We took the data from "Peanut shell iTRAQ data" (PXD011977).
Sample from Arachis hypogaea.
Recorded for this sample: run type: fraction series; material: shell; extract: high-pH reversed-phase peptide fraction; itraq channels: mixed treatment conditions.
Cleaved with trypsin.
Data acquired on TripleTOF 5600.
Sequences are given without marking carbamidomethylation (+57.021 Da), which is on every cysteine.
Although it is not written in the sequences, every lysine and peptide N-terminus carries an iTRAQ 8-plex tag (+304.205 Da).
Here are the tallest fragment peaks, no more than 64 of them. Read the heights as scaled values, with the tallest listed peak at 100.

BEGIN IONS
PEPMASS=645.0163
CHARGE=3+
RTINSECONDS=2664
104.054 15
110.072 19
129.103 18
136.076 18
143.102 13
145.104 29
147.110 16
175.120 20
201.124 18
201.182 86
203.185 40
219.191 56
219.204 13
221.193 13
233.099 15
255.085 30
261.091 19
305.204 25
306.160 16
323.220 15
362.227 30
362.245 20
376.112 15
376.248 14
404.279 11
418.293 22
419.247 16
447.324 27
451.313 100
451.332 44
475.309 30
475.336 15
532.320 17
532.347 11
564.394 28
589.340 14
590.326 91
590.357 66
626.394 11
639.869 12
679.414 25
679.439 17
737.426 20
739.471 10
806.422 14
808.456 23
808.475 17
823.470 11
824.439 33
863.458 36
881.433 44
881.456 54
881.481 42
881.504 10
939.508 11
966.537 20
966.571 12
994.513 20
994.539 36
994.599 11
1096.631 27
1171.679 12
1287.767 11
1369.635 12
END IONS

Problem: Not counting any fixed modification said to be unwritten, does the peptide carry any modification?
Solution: No, nothing to report.

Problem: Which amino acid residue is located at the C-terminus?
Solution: Lysine (K)

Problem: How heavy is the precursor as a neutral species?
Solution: The m/z less the proton mass (1.00728), all multiplied by 3, is 1932.027 Da.

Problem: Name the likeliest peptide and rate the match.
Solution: GLDFSGLMEDIK [secure]

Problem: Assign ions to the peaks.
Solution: 104.054: imm M, 362.227: b1, 376.112: internal-MED, 447.324: a2, 451.313: y1, 475.309: b2, 564.394: y2, 590.326: y8-17(2+), 590.357: b3, 679.439: y3, 737.426: b4, 806.422: b5-18, 808.475: y4, 824.439: b5, 863.458: b6-18, 881.456: b6, 939.508: y5, 994.539: b7, 1369.635: b10